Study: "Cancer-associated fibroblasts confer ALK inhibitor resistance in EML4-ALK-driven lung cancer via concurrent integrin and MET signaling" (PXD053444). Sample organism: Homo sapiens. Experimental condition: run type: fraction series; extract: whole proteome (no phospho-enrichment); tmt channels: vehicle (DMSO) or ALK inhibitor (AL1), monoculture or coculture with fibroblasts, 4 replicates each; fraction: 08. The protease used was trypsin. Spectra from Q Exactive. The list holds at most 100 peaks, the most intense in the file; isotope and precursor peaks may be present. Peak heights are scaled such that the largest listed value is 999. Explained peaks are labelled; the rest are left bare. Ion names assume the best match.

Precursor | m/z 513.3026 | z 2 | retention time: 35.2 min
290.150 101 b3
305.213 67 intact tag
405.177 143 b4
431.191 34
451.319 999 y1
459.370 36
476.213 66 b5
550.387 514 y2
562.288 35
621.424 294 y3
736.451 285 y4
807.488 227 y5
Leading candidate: FAADAVK(tmtpro) (0.99)
Elemental formula: C41[13C]7H77N9[15N]2O13 | Calculated monoisotopic mass: 1024.5878 Da | Error: +2.8 ppm | Intensity explained: 96% | Cleavages seen: 5 of 6 | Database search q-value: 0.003 | Source protein: Transaldolase (TALDO1, P37837) | Neutral mass: 1024.591 Da | Order not shown by the fragments: F1-A2